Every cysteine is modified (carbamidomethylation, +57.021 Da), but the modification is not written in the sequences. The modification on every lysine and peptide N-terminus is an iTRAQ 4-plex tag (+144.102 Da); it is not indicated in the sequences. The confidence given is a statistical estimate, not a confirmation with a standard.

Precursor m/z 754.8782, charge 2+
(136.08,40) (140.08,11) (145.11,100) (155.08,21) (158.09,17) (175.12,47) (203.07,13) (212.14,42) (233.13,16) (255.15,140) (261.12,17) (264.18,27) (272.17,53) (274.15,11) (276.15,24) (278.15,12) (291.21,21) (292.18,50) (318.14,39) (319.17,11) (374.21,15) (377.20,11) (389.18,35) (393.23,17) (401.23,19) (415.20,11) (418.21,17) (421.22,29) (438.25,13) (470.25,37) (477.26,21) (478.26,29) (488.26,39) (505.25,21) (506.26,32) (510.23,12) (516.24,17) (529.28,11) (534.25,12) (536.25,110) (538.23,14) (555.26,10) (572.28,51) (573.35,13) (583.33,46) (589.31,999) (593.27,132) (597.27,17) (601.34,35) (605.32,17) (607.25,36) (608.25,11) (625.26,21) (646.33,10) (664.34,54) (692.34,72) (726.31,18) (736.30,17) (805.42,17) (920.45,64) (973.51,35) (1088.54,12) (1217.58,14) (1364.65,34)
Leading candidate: FEDGVLDPGYPR
Match probability: 0.99
Chemical formula: C66[13C]3H101N16[15N]O21
Mass error: -0.7 ppm
Matched intensity: 74%
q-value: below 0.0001
Source protein: Vitronectin (Vtn, P29788)
Observed mass: 1507.742 Da
Peak assignments:
(136.08,40) [imm Y] (140.08,11) [unassigned] (145.11,100) [whole tag] (155.08,21) [internal PG] (158.09,17) [y1-NH3] (175.12,47) [y1] (203.07,13) [unassigned] (212.14,42) [unassigned] (233.13,16) [internal YP-CO] (255.15,140) [y2-NH3] (261.12,17) [internal YP] (264.18,27) [a1] (272.17,53) [y2] (274.15,11) [unassigned] (276.15,24) [unassigned] (278.15,12) [unassigned] (291.21,21) [unassigned] (292.18,50) [b1] (318.14,39) [internal PGY] (319.17,11) [unassigned] (374.21,15) [unassigned] (377.20,11) [unassigned] (389.18,35) [unassigned] (393.23,17) [a2] (401.23,19) [unassigned] (415.20,11) [internal PGYP] (418.21,17) [y3-NH3] (421.22,29) [b2] (438.25,13) [unassigned] (470.25,37) [unassigned] (477.26,21) [unassigned] (478.26,29) [unassigned] (488.26,39) [unassigned] (505.25,21) [unassigned] (506.26,32) [unassigned] (510.23,12) [unassigned] (516.24,17) [unassigned] (529.28,11) [unassigned] (534.25,12) [unassigned] (536.25,110) [b3] (538.23,14) [unassigned] (555.26,10) [unassigned] (572.28,51) [y5-NH3] (573.35,13) [unassigned] (583.33,46) [unassigned] (589.31,999) [y5] (593.27,132) [b4] (597.27,17) [unassigned] (601.34,35) [unassigned] (605.32,17) [unassigned] (607.25,36) [unassigned] (608.25,11) [unassigned] (625.26,21) [unassigned] (646.33,10) [unassigned] (664.34,54) [a5] (692.34,72) [b5] (726.31,18) [unassigned] (736.30,17) [unassigned] (805.42,17) [b6] (920.45,64) [b7] (973.51,35) [y9] (1088.54,12) [y10] (1217.58,14) [y11] (1364.65,34) [unassigned]

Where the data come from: The biological source of the sample is Mus musculus. Conditions of this sample: material: sperm; itraq mix: Cmtm4 knockout and wild type. The protein sample was treated with trypsin for digestion. These spectra were measured on Q Exactive.